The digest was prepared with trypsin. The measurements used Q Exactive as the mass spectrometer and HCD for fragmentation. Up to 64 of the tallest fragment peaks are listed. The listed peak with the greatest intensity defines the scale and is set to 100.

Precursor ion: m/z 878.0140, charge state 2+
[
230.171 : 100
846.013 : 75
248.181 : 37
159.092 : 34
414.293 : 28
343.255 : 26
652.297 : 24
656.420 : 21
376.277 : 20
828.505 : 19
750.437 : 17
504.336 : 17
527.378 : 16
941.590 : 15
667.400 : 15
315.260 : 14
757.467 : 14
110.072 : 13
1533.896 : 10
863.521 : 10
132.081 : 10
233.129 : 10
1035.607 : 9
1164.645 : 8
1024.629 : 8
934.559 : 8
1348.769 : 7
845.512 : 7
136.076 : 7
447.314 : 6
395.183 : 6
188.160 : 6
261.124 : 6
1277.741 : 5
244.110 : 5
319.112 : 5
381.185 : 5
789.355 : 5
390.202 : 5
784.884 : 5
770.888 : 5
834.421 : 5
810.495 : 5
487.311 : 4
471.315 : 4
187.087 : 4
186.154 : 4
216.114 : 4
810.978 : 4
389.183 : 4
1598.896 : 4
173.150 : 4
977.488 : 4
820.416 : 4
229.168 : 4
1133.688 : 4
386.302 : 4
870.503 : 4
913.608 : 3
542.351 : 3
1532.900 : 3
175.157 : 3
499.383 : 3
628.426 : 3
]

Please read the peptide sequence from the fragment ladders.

Precursor neutral mass is 1754.013 Da (m/z 878.0140, charge state 2+).

Start at 19.018 (water plus a proton) and follow the y series from the C-terminus:
y1 376.277: +357.259 = K(+229.16)
y2 447.314: +71.037 = A
y3 504.336: +57.022 = G
y4 667.400: +163.064 = Y
Subtract the last y ion from the whole peptide (MH+): 1087.62 = an unassigned stretch

b series read N-terminus first; origin at a proton (1.007):
b1 343.255: +342.248 = L/I with the terminal +229.16
b2 414.293: +71.038 = A
b3 527.378: +113.085 = L/I
b4 656.420: +129.042 = E
b5 757.467: +101.047 = T
b6 828.505: +71.038 = A
b7 941.590: +113.085 = L/I

From b 941.590, y 667.400 and the neutral mass: 147.04 = M(+15.99)

The sequence assigned to this spectrum is (tmt)-LALETALM(ox)YGAK(tmt), and its computed mass is 1754.005 Da. The mass differences alone cannot distinguish L from I.

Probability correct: 0.99
Annotated peaks:
imm(Y)	136.08
intact tag	230.17
a1	315.26
b1	343.26
y1	376.28
a2	386.30
b2	414.29
y2	447.31
y3-NH3	487.31
a3	499.38
y3	504.34
b3	527.38
a4	628.43
b4	656.42
y4	667.40
y5-CH4SO	750.44
b5	757.47
b6-H2O	810.50
b6	828.51
precursor-CH4SO^2+	846.01
y6-CH4SO	863.52
y7-CH4SO	934.56
b7	941.59
b8-CH4SO	1024.63
y8-CH4SO	1035.61
y9-CH4SO	1164.65
y10-CH4SO	1277.74
y11-CH4SO	1348.77